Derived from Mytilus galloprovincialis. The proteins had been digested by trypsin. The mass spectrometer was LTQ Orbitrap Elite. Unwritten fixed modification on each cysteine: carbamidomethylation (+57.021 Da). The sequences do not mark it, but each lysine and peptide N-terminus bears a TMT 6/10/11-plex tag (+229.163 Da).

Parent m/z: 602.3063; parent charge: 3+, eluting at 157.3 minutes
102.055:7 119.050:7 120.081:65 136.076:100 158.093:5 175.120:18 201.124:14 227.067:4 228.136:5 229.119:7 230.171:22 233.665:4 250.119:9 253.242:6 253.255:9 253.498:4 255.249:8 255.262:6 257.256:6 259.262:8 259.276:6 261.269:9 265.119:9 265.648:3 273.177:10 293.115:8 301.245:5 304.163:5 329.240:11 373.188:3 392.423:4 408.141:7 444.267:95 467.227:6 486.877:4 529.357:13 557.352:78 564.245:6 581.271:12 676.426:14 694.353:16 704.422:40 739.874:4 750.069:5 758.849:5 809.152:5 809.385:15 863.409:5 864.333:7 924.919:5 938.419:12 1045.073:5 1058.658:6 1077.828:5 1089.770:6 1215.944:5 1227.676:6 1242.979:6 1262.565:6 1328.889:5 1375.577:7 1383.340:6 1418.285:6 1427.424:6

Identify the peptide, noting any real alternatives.
VDIFYEDLNYER (confidence 99%)

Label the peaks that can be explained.
102.055 [immonium E] | 120.081 [immonium F] | 136.076 [immonium Y] | 158.093 [y1-NH3] | 175.120 [y1] | 201.124 [int DI-CO] | 228.136 [int LN] | 229.119 [int DI] | 230.171 [tag ion] | 265.119 [int YE-CO] | 293.115 [int YE] | 301.245 [a1] | 304.163 [y2] | 329.240 [b1] | 408.141 [int YED] | 444.267 [b2] | 467.227 [y3] | 529.357 [a3] | 557.352 [b3] | 564.245 [y4-NH3] | 581.271 [y4] | 676.426 [a4] | 694.353 [y5] | 704.422 [b4] | 809.385 [y6] | 938.419 [y7]

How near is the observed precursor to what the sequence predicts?
The expected m/z is 602.3033, making the error +4.9 ppm.

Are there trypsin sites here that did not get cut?
Zero missed sites.

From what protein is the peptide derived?
Uncharacterized protein (MGAL_10B019218, A0A8B6FS62), residues 77 to 88.

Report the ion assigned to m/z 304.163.
What appears at m/z 304.163 is y2, namely the last 2 residues (ER), charge 1+.